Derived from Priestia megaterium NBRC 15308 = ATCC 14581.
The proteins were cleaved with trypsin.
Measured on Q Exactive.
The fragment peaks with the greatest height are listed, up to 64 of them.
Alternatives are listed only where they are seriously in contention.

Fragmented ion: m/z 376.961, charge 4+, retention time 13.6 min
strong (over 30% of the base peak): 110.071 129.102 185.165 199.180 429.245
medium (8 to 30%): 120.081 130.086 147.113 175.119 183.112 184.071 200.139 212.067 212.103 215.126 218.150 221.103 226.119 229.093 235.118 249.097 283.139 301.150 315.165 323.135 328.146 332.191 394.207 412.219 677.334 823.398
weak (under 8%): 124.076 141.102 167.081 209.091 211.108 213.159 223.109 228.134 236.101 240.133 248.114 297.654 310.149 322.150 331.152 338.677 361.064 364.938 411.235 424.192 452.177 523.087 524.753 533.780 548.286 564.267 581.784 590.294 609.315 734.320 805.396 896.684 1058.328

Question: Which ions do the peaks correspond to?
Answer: {"Imm-H": 110.07, "y1-H2O": 129.10, "y1-NH3": 130.09, "y1": 147.11, "a2": 185.17, "y2-H2O": 200.14, "int PN": 212.10, "b2": 213.16, "y4 2+": 215.13, "y2": 218.15, "int IN": 228.13, "int NN": 229.09, "int HP": 235.12, "int PNA": 283.14, "y3-NH3": 315.17, "y3": 332.19, "y4-H2O": 411.24, "y4-NH3": 412.22, "y4": 429.25, "y10-NH3 2+": 581.78, "y10 2+": 590.29, "y6-NH3": 677.33, "y7-H2O": 805.40, "y7": 823.40}

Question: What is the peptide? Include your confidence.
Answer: VIINNKEQHPNAK [confident]

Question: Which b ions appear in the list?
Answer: b2.

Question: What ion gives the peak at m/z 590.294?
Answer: The peak at m/z 590.294 is the ion y10 2+, which here means the last 10 residues (NNKEQHPNAK), charge 2+.